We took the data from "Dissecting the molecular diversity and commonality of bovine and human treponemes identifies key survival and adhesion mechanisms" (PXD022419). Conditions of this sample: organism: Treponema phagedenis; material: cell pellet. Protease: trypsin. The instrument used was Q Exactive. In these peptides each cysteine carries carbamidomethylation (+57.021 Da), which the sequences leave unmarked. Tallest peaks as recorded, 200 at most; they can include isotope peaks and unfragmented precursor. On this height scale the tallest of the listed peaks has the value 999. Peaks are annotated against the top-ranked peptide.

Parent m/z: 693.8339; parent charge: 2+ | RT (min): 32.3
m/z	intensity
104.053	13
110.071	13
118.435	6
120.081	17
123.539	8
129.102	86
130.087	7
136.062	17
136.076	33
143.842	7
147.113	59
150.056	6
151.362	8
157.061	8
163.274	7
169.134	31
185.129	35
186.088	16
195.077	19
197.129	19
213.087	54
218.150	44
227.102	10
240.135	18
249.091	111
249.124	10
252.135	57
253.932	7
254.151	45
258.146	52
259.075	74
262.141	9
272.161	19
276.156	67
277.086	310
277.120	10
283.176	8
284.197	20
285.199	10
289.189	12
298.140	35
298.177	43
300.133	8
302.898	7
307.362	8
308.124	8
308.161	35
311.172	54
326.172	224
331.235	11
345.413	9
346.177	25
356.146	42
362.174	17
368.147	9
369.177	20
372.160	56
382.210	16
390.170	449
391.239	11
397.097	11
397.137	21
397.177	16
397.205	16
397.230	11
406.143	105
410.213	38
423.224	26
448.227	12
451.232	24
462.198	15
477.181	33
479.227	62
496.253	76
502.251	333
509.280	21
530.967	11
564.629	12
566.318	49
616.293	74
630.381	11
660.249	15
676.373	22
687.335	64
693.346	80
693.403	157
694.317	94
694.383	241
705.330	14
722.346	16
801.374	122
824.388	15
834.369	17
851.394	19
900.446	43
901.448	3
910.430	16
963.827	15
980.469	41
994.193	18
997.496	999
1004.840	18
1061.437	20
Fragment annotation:
y1 +K: 147.113
y2 +E: 276.156
y4 +PE: 502.251
y5 +N: 616.293
y6 +A: 687.335
y7 +N: 801.374
y8 +V: 900.446
y9 +P: 997.496
b2 +M(ox)E: 277.086
b3 +I: 390.170
y1-H2O: 129.102
y1-NH3: 130.087
y2-H2O: 258.146
y9-NH3: 980.469
b2-CH4SO: 213.087
b2-H2O: 259.075
b3-CH4SO: 326.172
b3-H2O: 372.160
b4-CH4SO: 423.224
a2: 249.091
a3: 362.174
PV-CO internal: 169.134
NA internal: 186.088
PV internal: 197.129
PE internal: 227.102
NAN internal: 300.133
PVN internal: 311.172
PEE internal: 356.146
PVNA internal: 382.210
PVNAN internal: 496.253
imm M: 104.053
y8 M+1: 901.448
Match: M(ox)EIPVNANPEEK
Certainty: 99%
Other candidates: none
Modified residues: oxidation on M1; Elemental formula: C58H95N15O22S; Theoretical neutral mass: 1385.6497 Da; Explained intensity: 65%; Bond coverage: 9 of 11; Protein: Protein RecA (recA, A0A0B7H0C5); Location: 7-18; Observed mass: 1385.653 Da; Residues whose order the peaks leave open: M1-E2, P9-E10